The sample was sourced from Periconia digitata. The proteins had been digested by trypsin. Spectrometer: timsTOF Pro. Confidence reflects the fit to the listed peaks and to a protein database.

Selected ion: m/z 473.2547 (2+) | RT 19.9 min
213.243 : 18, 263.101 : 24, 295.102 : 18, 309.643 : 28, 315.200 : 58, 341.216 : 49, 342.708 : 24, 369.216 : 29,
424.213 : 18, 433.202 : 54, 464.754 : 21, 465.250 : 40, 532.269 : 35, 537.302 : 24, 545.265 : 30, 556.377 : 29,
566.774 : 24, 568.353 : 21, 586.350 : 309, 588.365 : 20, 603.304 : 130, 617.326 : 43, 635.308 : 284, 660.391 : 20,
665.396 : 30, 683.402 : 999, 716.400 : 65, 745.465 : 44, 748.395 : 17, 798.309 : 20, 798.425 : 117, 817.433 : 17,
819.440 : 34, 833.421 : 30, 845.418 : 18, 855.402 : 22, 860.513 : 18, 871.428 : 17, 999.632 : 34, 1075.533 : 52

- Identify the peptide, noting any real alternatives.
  {"FDPSALPAK": 0.98}

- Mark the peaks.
  263.101 [b2] | 315.200 [y3] | 537.302 [int PSALPA] | 586.350 [y6] | 665.396 [y7-H2O] | 683.402 [y7] | 798.425 [y8]

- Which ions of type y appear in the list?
  y3, y6, y7 and y8.